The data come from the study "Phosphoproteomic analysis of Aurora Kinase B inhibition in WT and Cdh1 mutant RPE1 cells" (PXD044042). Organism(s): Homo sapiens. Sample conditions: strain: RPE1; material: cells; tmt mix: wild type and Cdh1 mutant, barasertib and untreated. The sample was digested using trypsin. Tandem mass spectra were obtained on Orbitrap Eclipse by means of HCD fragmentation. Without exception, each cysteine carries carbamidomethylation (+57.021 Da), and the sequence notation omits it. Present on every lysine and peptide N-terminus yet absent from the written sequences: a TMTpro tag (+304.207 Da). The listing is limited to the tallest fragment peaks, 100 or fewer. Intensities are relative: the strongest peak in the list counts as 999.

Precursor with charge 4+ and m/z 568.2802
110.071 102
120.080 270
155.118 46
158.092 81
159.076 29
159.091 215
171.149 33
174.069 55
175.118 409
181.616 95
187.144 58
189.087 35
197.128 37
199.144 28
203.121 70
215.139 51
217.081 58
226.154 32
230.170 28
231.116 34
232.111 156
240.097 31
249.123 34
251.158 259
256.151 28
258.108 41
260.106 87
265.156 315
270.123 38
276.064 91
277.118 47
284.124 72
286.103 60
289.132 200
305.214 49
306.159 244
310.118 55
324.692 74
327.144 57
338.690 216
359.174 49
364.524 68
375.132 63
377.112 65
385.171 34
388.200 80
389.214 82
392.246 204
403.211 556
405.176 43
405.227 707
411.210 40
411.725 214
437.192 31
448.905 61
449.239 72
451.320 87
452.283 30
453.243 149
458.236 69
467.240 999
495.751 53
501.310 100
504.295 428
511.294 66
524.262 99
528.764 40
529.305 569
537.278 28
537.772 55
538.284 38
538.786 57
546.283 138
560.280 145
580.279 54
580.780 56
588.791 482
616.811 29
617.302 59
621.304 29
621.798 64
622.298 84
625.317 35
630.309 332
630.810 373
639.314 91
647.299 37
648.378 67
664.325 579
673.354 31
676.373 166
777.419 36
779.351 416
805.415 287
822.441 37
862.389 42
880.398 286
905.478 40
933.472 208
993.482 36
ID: SHFEQWGTLTDCVVMR
Est. probability: 99%
Elemental formula: C93[13C]7H153N25[15N]2O29S2; Matched intensity: 80%; Backbone bonds with an ion: 15 of 15; Neutral mass: 2269.092 Da
Annotation: b5^2 at 467.240 | y3 at 405.227 | y5 at 664.325 | b2 at 529.305 | b4^2 at 403.211 | b7^2 at 588.791 | y4 at 504.295 | y6 at 779.351 | y1 at 175.118 | b8-H2O^2+i at 630.810 | b8-H2O^2 at 630.309 | b2^2 at 265.156 | b4 at 805.415 | y7 at 880.398 | immonium F at 120.080 | y2 at 306.159 | b3^2 at 338.690 | immonium W at 159.091 | b5 at 933.472 | b1 at 392.246 | y2-NH3 at 289.132 | b3 at 676.373 | internal CV-CO at 232.111 | b6^2 at 560.280 | immonium H at 110.071 | a2 at 501.310 | internal DC at 276.064 | b8^2 at 639.314 | internal CV at 260.106 | y1-NH3 at 158.092 | y3-NH3 at 388.200 | internal VM-CO at 203.121 | b5-H2O^2 at 458.236 | a3 at 648.378 | b2-H2O at 511.294 | internal TDC at 377.112 | internal DCV at 375.132 | internal TL-CO at 187.144 | internal TD at 217.081 | b7-NH3^2+i at 580.780 | b7-NH3^2 at 580.279 | internal TL at 215.139 | internal CVV at 359.174 | intact tag at 305.214 | internal FE at 277.118 | internal FEQ at 405.176 | y7-H2O at 862.389 | internal EQ at 258.108 | a5 at 905.478 | y5-NH3 at 647.299 | internal TL-H2O at 197.128 | y8 at 993.482 | a4 at 777.419 | internal TD-CO at 189.087 | internal FE-CO at 249.123 | internal VM at 231.116 | internal VV-CO at 171.149 | internal EQ-H2O at 240.097 | internal GT at 159.076 | b2-H2O^2 at 256.151 | internal VV at 199.144